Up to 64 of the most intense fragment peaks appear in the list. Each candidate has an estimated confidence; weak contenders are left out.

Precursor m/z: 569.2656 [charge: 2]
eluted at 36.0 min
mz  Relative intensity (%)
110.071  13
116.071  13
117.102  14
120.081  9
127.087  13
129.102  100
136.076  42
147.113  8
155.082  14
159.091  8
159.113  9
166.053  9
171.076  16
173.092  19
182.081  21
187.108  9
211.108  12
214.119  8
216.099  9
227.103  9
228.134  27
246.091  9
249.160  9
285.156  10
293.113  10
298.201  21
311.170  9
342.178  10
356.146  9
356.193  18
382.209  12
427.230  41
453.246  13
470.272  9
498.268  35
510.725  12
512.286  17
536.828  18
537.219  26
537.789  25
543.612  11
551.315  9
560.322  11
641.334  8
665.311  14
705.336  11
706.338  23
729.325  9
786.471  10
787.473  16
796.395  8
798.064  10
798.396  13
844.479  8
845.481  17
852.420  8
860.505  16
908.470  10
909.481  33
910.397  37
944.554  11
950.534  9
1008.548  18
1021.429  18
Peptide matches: {"VQNMKPEEY": 0.99}
Modifications: none
Molecular formula: C49H76N12O17S
Monoisotopic mass: 1136.5172 Da
Intensity explained: 23%
Cleavages seen: 5 of 8
Order taken from the database: V1-Q2, P6-E8
Explained peaks: 182.081 (y1), 537.219 (y4), 665.311 (y5), 910.397 (y7), 228.134 (b2), 342.178 (b3), 293.113 (y2-H2O), 1021.429 (y8-NH3), 510.725 (y8-H2O²⁺), 211.108 (b2-NH3), 356.146 (internal-PEE), 136.076 (immonium Y)

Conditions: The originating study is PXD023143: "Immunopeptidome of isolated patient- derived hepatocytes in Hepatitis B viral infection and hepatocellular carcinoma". The analysed material came from Homo sapiens. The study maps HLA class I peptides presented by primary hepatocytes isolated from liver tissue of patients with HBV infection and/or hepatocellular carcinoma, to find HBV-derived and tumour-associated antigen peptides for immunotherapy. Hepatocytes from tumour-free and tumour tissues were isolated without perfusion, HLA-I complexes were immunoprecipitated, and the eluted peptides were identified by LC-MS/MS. Sample details: extract: HLA-I bound peptides (immunoprecipitation). Data were acquired on peptides that had not been treated with a protease. Measured on Orbitrap Fusion Lumos (HCD).